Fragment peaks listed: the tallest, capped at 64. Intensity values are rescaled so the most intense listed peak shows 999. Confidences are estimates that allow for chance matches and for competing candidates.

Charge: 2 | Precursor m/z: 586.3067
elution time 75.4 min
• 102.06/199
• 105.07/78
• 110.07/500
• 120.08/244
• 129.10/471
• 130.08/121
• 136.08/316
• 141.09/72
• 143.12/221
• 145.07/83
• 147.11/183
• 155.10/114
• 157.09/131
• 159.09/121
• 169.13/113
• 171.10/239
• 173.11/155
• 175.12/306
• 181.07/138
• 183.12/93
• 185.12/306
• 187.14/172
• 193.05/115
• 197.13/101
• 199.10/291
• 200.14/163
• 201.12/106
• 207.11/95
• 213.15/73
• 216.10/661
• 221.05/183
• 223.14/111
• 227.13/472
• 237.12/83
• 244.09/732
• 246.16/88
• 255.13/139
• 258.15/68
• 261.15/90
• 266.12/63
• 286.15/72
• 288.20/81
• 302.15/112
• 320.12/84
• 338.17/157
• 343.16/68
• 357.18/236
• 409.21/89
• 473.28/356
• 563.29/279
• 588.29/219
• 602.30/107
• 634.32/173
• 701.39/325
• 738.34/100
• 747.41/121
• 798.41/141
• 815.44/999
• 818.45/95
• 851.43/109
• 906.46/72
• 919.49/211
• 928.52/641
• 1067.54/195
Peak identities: 175.12 -> y1 | 246.16 -> y2 | 473.28 -> y4 | 701.39 -> y6 | 815.44 -> y7 | 928.52 -> y8 | 244.09 -> b2 | 357.18 -> b3 | 798.41 -> y7-NH3 | 216.10 -> a2 | 102.06 -> immonium E
Putative IDs: {"NEINIDNLAR": "very strong, 99%"}
Modifications: none
Elemental formula: C48H82N16O18
Calculated mass: 1170.5993 Da
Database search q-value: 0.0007
Source protein: ER membrane protein complex subunit 1 (EMC1, Q5ZL00)
Location: 508-517
Species: Gallus gallus
Order not fixed by the main ion series: N1-E2, I5-D6, N7-L8

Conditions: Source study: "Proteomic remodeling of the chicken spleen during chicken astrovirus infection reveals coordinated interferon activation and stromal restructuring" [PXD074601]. The sample originates from Gallus gallus. Experimental condition: strain: specific-pathogen-free White Leghorn; material: spleen; time: 4 days post-infection. The protease here was trypsin. Spectra were acquired on Q Exactive.